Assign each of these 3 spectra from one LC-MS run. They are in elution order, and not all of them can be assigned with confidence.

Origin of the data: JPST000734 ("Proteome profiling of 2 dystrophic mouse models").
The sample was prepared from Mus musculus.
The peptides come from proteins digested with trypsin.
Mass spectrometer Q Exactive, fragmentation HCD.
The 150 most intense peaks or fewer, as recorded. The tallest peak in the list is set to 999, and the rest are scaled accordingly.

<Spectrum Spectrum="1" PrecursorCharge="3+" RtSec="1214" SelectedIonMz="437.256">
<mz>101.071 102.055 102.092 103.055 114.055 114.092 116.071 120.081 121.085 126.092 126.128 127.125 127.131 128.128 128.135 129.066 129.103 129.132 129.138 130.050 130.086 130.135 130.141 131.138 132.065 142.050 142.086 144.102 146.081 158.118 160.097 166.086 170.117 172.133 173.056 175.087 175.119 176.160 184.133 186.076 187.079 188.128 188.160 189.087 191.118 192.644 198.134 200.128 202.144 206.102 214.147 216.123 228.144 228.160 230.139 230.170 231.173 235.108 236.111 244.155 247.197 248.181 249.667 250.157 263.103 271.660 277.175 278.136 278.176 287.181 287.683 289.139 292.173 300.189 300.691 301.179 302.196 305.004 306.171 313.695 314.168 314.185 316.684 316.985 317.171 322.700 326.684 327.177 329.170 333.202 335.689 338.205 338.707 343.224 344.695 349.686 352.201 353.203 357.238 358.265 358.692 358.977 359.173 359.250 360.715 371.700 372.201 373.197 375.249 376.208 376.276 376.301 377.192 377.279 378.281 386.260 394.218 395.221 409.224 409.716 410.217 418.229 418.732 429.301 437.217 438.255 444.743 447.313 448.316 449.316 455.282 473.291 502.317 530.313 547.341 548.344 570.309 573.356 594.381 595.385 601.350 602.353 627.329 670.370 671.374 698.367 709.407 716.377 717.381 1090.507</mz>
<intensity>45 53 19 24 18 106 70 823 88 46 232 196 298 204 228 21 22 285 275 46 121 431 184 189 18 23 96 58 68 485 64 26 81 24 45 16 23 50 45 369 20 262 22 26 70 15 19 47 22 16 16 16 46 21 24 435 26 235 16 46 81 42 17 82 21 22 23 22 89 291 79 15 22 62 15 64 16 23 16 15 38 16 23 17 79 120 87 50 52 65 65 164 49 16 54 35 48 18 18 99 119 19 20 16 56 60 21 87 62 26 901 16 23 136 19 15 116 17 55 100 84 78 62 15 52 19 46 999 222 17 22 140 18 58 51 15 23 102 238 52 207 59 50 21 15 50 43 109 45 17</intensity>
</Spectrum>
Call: K[TMT6plex]DGADFAK[TMT6plex]
Match probability: 55%
Also possible: [TMT6plex]-KDGADFAK[TMT6plex] (35%)
Positional isomers that this scan does not fully resolve.
Annotated peaks for the leading candidate:
mz,ion
447.313,y2
376.276,y1
120.081,immonium F
230.170,tag ion
130.135,reporter
127.131,reporter
129.132,reporter
129.138,reporter
594.381,y3
126.128,reporter
128.135,reporter
448.316,y2 isotope
601.350,b4
128.128,reporter
127.125,reporter
131.138,reporter
130.141,reporter
473.291,b2
377.279,y1 isotope
358.692,b5++
716.377,b5
573.356,a4
358.265,y1-H2O
121.085,immonium F isotope
301.179,b4++
602.353,b4 isotope
530.313,b3
595.385,y3 isotope
698.367,b5-H2O
228.144,b2-H2O++
717.381,b5 isotope
709.407,y4
349.686,b5-H2O++
231.173,tag ion isotope
292.173,b4-H2O++
455.282,b2-H2O
378.281,y1 2nd isotope
502.317,a3
449.316,y2 2nd isotope
359.250,y1-NH3
429.301,y2-H2O

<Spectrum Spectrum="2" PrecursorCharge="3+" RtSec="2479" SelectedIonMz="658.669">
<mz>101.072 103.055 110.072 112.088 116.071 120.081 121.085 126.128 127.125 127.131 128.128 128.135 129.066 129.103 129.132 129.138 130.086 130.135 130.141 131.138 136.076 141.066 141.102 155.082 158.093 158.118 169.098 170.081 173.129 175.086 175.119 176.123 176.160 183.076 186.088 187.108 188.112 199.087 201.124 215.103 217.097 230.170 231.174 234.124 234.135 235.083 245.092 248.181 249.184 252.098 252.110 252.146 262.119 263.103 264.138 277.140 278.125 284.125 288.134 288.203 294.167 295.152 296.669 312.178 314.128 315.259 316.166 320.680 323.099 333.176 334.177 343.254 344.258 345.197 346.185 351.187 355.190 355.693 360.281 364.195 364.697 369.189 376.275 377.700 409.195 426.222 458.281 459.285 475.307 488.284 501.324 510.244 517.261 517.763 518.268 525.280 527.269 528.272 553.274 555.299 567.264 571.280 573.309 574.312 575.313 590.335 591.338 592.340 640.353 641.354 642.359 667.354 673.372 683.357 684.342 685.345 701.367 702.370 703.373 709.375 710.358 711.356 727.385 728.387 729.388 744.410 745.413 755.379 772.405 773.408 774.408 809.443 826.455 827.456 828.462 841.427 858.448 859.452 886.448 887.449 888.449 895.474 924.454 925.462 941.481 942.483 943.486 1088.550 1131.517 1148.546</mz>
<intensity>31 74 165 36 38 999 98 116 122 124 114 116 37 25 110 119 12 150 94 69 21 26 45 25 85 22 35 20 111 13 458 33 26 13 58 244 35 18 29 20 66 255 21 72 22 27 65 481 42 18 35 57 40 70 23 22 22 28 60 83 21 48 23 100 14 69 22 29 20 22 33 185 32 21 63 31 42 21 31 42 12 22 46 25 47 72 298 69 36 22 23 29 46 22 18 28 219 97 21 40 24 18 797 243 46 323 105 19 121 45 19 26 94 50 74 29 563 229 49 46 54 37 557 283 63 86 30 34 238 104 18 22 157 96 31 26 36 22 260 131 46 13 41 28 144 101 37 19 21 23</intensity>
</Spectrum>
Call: [TMT6plex]-LDDQANFN[Deamidated]VSLTNHR
Match probability: 99%
Also possible: nothing close
Molecular formula: C81[13C]4H133N24[15N]O29
Annotated peaks:
mz,ion
120.081,immonium F
573.309,b3
701.367,b4
727.385,y6
175.119,y1
458.281,b2
728.387,y6 isotope
886.448,b6
230.170,tag ion
187.108,int VS
574.312,b3 isotope
772.405,b5
702.370,b4 isotope
527.269,y4
343.254,b1
110.072,immonium H
826.455,y7
130.135,reporter
941.481,y8
887.449,b6 isotope
127.131,reporter
127.125,reporter
640.353,y5
129.138,reporter
126.128,reporter
128.135,reporter
128.128,reporter
173.129,int SL-CO
129.132,reporter
773.408,b5 isotope
942.483,y8 isotope
312.178,y2
121.085,immonium F isotope
528.272,y4 isotope
827.456,y7 isotope
130.141,reporter
673.372,a4
744.410,a5
158.093,y1-NH3
684.342,b4-NH3
426.222,y3
234.124,int NF-CO
263.103,int FN[Deamidated]
315.259,a1
131.138,reporter
459.285,b2 isotope
729.388,y6 2nd isotope
186.088,int AN
710.358,y6-NH3
683.357,b4-H2O
703.373,b4 2nd isotope
295.152,y2-NH3
409.195,y3-NH3
575.313,b3 2nd isotope
709.375,y6-H2O
888.449,b6 2nd isotope
641.354,y5 isotope
364.195,y6++
355.190,y6-H2O++
924.454,y8-NH3
262.119,int NF
555.299,b3-H2O
711.356,y6-NH3 isotope
943.486,y8 2nd isotope
858.448,a6
112.088,immonium R-NH3
188.112,int VS isotope
169.098,int VS-H2O
252.110,int NH
755.379,b5-NH3
176.123,y1 isotope
344.258,b1 isotope
828.462,y7 2nd isotope
101.072,immonium Q
745.413,a5 isotope
685.345,b4-NH3 isotope
201.124,int SL
320.680,y5++
510.244,y4-NH3
925.462,y8-NH3 isotope
264.138,y4++
1148.546,b8
859.452,a6 isotope
1131.517,b8-NH3
355.693,y6-H2O++ isotope
231.174,tag ion isotope
294.167,y2-H2O
215.103,int N[Deamidated]V
642.359,y5 2nd isotope
1088.550,y9
774.408,b5 2nd isotope
364.697,y6++ isotope

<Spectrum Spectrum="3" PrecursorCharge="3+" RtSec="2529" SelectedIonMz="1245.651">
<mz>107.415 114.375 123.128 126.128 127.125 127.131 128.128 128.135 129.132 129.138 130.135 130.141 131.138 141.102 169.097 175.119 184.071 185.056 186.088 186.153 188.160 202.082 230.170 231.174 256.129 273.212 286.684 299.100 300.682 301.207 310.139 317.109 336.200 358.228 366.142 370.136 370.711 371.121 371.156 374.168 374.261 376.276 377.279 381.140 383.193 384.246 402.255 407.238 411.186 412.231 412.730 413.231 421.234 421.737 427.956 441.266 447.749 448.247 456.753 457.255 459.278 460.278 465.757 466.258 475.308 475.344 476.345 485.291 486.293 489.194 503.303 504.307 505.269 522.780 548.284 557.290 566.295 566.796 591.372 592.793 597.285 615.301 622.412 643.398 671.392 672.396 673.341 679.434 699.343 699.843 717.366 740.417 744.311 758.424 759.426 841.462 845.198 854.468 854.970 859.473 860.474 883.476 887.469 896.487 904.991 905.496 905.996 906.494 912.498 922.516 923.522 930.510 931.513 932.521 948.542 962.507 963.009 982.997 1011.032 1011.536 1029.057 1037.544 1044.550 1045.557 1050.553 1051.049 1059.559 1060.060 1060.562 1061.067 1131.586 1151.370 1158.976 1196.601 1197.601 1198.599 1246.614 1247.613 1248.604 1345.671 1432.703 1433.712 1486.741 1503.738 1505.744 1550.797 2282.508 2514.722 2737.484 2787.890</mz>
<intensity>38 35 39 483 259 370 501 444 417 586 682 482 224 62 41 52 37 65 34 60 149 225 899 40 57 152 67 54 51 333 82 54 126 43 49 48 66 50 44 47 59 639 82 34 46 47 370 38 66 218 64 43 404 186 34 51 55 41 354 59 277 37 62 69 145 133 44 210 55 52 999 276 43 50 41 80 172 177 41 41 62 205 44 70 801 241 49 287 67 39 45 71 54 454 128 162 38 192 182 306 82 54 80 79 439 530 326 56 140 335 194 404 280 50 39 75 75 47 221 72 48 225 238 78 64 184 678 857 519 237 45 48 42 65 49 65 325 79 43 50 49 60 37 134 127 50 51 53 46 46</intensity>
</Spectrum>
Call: [TMT6plex]-ATTPASTANSDVSAIPPDTPSK[TMT6plex]EDNEGFVK[TMT6plex] as its M+1 isotope
Match probability: 99%
Also possible: nothing close
Molecular formula: C153[13C]12H264N37[15N]3O57
Annotated peaks:
mz,ion
503.303,b3
230.170,tag ion
1060.060,y15++ isotope
671.392,b5
130.135,reporter
1059.559,y15++
376.276,y1
129.138,reporter
905.496,y12++ isotope
1060.562,y15++ 2nd isotope
128.128,reporter
126.128,reporter
130.141,reporter
758.424,b6
128.135,reporter
904.991,y12++
129.132,reporter
930.510,b8
127.131,reporter
402.255,b2
922.516,y6
301.207,b1
905.996,y12++ 2nd isotope
859.473,b7
679.434,y4
931.513,b8 isotope
504.307,b3 isotope
127.125,reporter
672.396,b5 isotope
1044.550,b9
1061.067,y15++ 3rd isotope
202.082,int NS
1037.544,y7
131.138,reporter
1011.032,y14++
485.291,b3-H2O
923.522,y6 isotope
854.468,y11++
1051.049,y15-NH3++
854.970,y11++ isotope
841.462,b7-H2O
273.212,a1
475.308,a3
912.498,b8-H2O
1503.738,b14
475.344,y2
759.426,b6 isotope
310.139,int PPD
860.474,b7 isotope
377.279,y1 isotope
896.487,y12-NH3++
1045.557,b9 isotope
962.507,y13++
963.009,y13++ isotope
1011.536,y14++ isotope
740.417,b6-H2O
643.398,a5
411.186,int PPDT
1050.553,y15-H2O++
141.102,int PA-CO
1433.712,b13 isotope
374.261,a2
256.129,int PAS
906.494,y12++ 3rd isotope
486.293,b3-H2O isotope
317.109,int NSD
299.100,int NSD-H2O
1345.671,b12
932.521,b8 2nd isotope
1432.703,b13
384.246,b2-H2O
374.168,int STAN
1131.586,b10
476.345,y2 isotope
622.412,y3
169.097,int PA
231.174,tag ion isotope
184.071,int NS-H2O
186.088,int AN